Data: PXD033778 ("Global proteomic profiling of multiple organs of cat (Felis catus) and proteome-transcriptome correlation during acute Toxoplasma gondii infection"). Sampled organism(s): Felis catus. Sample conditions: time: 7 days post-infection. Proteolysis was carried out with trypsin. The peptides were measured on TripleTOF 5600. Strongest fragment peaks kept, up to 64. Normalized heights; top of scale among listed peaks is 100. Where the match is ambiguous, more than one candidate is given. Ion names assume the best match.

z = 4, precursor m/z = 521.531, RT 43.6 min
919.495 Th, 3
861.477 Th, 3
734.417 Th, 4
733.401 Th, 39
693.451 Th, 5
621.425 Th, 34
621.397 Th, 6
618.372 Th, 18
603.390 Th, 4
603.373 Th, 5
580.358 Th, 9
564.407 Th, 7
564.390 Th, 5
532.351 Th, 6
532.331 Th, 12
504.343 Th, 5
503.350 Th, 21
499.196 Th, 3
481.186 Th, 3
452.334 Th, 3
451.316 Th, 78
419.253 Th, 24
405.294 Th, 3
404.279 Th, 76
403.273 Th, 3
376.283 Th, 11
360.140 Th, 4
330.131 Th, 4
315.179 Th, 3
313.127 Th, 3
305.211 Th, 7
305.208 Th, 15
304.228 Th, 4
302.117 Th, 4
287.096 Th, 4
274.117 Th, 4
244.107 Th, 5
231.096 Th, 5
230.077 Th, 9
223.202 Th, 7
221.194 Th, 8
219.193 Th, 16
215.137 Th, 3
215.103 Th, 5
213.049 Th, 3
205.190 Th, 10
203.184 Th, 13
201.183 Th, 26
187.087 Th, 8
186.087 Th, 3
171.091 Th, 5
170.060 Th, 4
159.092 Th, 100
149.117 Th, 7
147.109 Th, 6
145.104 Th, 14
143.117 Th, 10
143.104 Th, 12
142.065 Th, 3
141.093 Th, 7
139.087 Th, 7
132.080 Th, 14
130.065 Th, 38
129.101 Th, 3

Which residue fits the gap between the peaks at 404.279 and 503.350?
The two peaks differ by 99.071; this matches valine (V), residue mass 99.068.

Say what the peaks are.
y1 at 451.32, y2 at 564.41, y3 at 621.43, b1 at 404.28, b2 at 503.35, b3 at 618.37, b4 at 733.40, b5 at 919.50, a1 at 376.28, int. AN at 186.09, int. VD at 215.10, int. ND at 230.08, int. GW at 244.11, int. NDG at 287.10, int. VDD at 330.13, Imm-W at 159.09, whole tag at 305.21

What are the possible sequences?
[+304.2054]-VVDDWANDGWGLK[+304.2054]
Confidence: 99%
Not ruled out: none close

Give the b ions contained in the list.
b1, b2, b3, b4 and b5.

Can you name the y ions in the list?
y1, y2 and y3.